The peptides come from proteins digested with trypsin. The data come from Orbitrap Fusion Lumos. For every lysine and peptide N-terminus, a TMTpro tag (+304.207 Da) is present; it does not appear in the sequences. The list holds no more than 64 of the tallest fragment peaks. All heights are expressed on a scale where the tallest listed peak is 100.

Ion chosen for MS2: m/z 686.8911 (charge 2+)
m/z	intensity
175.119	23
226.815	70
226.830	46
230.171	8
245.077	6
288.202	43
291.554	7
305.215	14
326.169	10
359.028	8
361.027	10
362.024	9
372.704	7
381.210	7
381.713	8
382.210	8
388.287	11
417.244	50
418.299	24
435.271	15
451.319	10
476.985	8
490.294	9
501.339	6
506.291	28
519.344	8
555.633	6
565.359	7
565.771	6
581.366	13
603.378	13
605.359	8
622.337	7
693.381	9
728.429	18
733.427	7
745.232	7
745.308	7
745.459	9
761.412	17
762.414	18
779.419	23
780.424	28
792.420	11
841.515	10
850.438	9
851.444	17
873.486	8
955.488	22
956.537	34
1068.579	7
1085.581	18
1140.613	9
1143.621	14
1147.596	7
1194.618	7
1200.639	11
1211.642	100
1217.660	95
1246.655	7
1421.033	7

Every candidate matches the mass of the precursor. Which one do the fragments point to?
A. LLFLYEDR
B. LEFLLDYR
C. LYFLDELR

LYFLDELR, candidate C. b and y ions that find a matching peak: 3 for A, 3 for B and 11 for C.

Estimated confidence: very high, 99%
Peak annotations:
y3+: 417.244
y2+: 288.202
b5+: 956.537
b1+: 418.299
y1+: 175.119
y7+: 955.488
b3+: 728.429
b6+: 1085.581
tag ion: 305.215
b2+: 581.366
y6+: 792.420
b4+: 841.515